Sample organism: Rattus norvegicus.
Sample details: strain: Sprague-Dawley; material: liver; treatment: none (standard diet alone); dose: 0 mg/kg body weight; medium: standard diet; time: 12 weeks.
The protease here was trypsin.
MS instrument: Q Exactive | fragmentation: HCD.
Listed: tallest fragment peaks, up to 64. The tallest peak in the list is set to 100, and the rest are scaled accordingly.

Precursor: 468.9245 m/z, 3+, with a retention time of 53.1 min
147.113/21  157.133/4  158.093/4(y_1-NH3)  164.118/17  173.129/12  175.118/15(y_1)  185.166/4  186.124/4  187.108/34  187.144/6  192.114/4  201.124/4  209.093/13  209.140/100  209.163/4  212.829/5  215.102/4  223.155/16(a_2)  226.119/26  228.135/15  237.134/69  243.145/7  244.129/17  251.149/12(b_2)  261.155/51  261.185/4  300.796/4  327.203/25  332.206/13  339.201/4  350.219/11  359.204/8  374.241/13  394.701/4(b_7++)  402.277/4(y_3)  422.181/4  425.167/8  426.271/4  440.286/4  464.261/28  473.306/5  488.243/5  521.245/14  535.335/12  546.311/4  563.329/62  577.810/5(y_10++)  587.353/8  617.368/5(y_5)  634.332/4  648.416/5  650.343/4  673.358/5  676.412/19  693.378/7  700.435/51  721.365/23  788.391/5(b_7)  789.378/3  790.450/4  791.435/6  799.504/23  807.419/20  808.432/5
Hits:
- HLPPDDLSQVKR | probable
PTMs: none; Calculated mass: 1403.7521 Da; Bonds covered: 4 of 11; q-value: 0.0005; Protein match: Beta-ureidopropionase (Upb1, Q03248); Protein positions: 16-27; Measured neutral mass: 1403.752 Da